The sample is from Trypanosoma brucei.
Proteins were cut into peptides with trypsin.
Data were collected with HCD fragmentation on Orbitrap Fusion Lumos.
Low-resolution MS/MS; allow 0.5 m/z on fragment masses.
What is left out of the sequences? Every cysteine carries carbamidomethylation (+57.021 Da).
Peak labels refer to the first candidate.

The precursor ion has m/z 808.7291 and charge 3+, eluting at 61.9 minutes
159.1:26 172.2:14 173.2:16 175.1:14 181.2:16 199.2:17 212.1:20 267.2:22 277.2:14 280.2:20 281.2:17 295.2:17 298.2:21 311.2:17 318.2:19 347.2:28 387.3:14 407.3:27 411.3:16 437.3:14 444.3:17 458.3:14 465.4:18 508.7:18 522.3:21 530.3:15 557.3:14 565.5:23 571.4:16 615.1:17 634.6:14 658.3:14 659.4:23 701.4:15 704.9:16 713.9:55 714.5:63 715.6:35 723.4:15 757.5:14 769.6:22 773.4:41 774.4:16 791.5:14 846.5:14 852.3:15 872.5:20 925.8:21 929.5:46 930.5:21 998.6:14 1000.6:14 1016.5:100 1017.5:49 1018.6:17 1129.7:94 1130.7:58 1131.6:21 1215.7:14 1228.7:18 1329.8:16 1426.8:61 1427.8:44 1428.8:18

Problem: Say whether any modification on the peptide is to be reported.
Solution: Nope.

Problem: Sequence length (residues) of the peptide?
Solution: 22 residues in total.

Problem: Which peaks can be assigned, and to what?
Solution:
| m/z | ion |
|---|---|
| 175.1 | y1 +R |
| 407.3 | y3 +TM |
| 522.3 | y4 +D |
| 659.4 | y5 +H |
| 773.4 | y6 +N |
| 387.3 | y6^2 |
| 872.5 | y7 +V |
| 929.5 | y8 +G |
| 465.4 | y8^2 |
| 1016.5 | y9 +S |
| 1129.7 | y10 +L |
| 565.5 | y10^2 |
| 1228.7 | y11 +V |
| 615.1 | y11^2 |
| 1329.8 | y12 +T |
| 444.3 | y12^3 |
| 1426.8 | y13 +P |
| 713.9 | y13^2 |
| 852.3 | y15^2 +FE |
| 925.8 | y16^2 +F |
| 998.6 | b9 |
| 769.6 | y14-H2O^2 |
| 557.3 | b6-H2O |
| 1000.6 | b19-H2O^2 |
| 173.2 | a2 |
| 704.9 | b13^2 or y13-H2O^2 |
| 774.4 | y6 iso1 |
| 930.5 | y8 iso1 |
| 1017.5 | y9 iso1 |
| 1130.7 | y10 iso1 |
| 1427.8 | y13 iso1 |

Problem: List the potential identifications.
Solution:
#1 LSGPGYFFEPTVLSGVNHDTMR (99%)